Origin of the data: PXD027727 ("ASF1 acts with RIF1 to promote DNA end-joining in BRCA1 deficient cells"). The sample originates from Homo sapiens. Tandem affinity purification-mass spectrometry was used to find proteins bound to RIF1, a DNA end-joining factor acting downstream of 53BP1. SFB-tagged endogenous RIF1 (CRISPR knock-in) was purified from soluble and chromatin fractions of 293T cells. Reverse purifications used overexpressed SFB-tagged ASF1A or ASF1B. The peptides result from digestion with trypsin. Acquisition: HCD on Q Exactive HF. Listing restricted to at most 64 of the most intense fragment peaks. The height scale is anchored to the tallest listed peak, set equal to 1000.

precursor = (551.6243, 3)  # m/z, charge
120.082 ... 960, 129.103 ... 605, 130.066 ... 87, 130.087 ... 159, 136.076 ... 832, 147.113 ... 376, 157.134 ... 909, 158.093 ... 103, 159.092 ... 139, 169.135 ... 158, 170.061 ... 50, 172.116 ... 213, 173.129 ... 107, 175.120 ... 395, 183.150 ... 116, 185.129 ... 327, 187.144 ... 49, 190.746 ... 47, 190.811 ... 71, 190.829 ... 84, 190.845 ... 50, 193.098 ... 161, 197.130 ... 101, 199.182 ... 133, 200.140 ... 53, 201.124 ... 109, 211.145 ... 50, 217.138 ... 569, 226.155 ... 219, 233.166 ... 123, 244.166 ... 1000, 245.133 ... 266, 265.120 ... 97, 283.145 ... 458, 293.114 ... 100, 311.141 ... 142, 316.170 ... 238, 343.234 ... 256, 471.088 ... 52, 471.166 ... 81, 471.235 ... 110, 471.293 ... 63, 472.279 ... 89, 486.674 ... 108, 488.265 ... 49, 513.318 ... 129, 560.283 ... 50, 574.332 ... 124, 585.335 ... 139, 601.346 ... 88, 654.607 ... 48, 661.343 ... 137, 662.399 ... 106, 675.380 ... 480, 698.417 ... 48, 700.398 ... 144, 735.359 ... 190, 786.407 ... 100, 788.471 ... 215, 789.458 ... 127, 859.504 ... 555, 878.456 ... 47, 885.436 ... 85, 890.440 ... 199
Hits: {"ALFYENSKLDEVPK": 0.99}
Modifications: none; Monoisotopic mass: 1651.8457 Da; Intensity explained: 44%; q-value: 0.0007; Source protein: Telomere-associated protein RIF1 (RIF1, Q5UIP0); Location: 863-876; Peptide ends: one end was not made by the enzyme
Assignments:
120.082 ... 960 (imm. F), 129.103 ... 605 (y1-18), 130.066 ... 87 (none), 130.087 ... 159 (y1-17), 136.076 ... 832 (imm. Y), 147.113 ... 376 (y1), 157.134 ... 909 (a2), 158.093 ... 103 (none), 159.092 ... 139 (none), 169.135 ... 158 (none), 170.061 ... 50 (none), 172.116 ... 213 (none), 173.129 ... 107 (none), 175.120 ... 395 (none), 183.150 ... 116 (none), 185.129 ... 327 (b2), 187.144 ... 49 (none), 190.746 ... 47 (none), 190.811 ... 71 (none), 190.829 ... 84 (none), 190.845 ... 50 (none), 193.098 ... 161 (none), 197.130 ... 101 (none), 199.182 ... 133 (none), 200.140 ... 53 (none), 201.124 ... 109 (none), 211.145 ... 50 (none), 217.138 ... 569 (none), 226.155 ... 219 (y2-18), 233.166 ... 123 (none), 244.166 ... 1000 (y2), 245.133 ... 266 (none), 265.120 ... 97 (none), 283.145 ... 458 (none), 293.114 ... 100 (none), 311.141 ... 142 (none), 316.170 ... 238 (none), 343.234 ... 256 (y3), 471.088 ... 52 (none), 471.166 ... 81 (none), 471.235 ... 110 (none), 471.293 ... 63 (none), 472.279 ... 89 (y4), 486.674 ... 108 (none), 488.265 ... 49 (none), 513.318 ... 129 (none), 560.283 ... 50 (none), 574.332 ... 124 (none), 585.335 ... 139 (none), 601.346 ... 88 (none), 654.607 ... 48 (none), 661.343 ... 137 (y11^2), 662.399 ... 106 (none), 675.380 ... 480 (none), 698.417 ... 48 (none), 700.398 ... 144 (none), 735.359 ... 190 (none), 786.407 ... 100 (none), 788.471 ... 215 (none), 789.458 ... 127 (none), 859.504 ... 555 (none), 878.456 ... 47 (none), 885.436 ... 85 (none), 890.440 ... 199 (none)